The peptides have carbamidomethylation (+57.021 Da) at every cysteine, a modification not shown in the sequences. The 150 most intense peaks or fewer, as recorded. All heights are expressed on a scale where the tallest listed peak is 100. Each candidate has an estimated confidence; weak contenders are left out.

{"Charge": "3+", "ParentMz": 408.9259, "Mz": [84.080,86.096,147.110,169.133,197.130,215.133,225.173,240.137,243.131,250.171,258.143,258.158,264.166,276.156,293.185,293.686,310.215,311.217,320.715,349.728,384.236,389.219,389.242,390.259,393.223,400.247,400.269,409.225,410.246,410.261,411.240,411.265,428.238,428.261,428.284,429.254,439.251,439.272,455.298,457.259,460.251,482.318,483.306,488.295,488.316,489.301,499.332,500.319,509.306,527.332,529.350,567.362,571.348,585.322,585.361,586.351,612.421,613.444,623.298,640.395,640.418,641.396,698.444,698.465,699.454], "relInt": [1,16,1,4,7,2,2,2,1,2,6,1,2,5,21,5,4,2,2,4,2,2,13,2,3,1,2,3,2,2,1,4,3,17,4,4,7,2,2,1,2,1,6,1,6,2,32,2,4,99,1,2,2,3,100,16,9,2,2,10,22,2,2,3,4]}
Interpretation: RLGTVLPVIEK (confidence 0.99)
PTMs: none | Molecular formula: C56H101N15O15 | Calculated monoisotopic mass: 1223.7602 Da | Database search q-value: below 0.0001 | Source protein: Small subunit processome component 20 homolog (UTP20, O75691) | Order taken from the database: R1-T4
Peaks accounted for: 585.361 = y5, 527.332 = b5, 640.418 = b6, 293.185 = y5(2+), 428.261 = b4, 86.096 = imm L/I, 389.242 = y3, 612.421 = a6, 197.130 = internal PV, 488.316 = y4, 258.143 = y2-H2O, 293.686 = y5(2+)+i, 276.156 = y2, 349.728 = y6(2+), 169.133 = internal PV-CO, 310.215 = internal VLP, 411.265 = internal TVLP, 264.166 = b5(2+), 698.444 = y6, 320.715 = b6(2+), 311.217 = internal VLP+i, 400.269 = a4, 390.259 = y7-H2O(2+), 567.362 = y5-H2O, 147.110 = y1, 411.240 = b4-NH3, 84.080 = imm K-NH3

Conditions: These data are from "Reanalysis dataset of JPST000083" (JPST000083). Sample organism: Homo sapiens. Deep proteome profiling of a human induced pluripotent stem cell line by single-shot LC-MS/MS on a two-meter monolithic silica C18 capillary column without prefractionation. there are no experimental groups. Recorded for this sample: strain: 414C2 induced pluripotent stem cell line; material: cells. Cleaved with trypsin. The peptides were measured on TripleTOF 5600.